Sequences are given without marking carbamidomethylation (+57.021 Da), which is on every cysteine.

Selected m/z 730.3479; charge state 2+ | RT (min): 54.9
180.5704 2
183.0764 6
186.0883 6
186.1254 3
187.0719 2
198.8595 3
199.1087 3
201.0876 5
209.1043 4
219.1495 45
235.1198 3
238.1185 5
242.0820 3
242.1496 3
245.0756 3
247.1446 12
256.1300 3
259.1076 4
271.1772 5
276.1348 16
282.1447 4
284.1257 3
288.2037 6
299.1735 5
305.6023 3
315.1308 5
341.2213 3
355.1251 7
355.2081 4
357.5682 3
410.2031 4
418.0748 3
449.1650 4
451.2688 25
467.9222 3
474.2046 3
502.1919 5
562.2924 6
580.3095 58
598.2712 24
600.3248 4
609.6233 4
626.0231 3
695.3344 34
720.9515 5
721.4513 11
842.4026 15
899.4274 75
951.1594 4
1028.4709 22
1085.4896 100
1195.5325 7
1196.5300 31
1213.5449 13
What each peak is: 288.2037 y2 | 451.2688 y3 | 580.3095 y4 | 695.3344 y5 | 842.4026 y6 | 899.4274 y7 | 1028.4709 y8 | 1085.4896 y9 | 1213.5449 y10 | 247.1446 b2 | 271.1772 y2-17 | 1195.5325 y10-18 | 1196.5300 y10-17 | 598.2712 y10-18(2+) | 219.1495 a2 | 186.0883 int. QG | 187.0719 int. GE | 245.0756 int. DE | 276.1348 int. FQ | 315.1308 int. QGE | 449.1650 int. EGFD
Matches: {"VFQGEGFDEYLR": "high, 99%"}
Theoretical neutral mass: 1458.6779 Da
Precursor mass error: +2.3 ppm
Intensity explained: 79%
Bonds covered: 9 of 11
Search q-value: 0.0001
Neutral mass: 1458.681 Da
Order taken from the database: V1-F2, L11-R12

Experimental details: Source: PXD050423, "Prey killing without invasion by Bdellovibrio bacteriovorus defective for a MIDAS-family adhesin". Sample details: organism: Escherichia coli prey with Bdellovibrio bacteriovorus predator; strain: B. bacteriovorus HD100 Δbd0875 on E. coli S17-1; material: empty bdelloplasts enriched by Percoll gradient; genotype: predator deletion of bd0875 (MIDAS adhesin). Proteolysis was carried out with trypsin. Tandem mass spectra were obtained on Q Exactive by means of HCD fragmentation.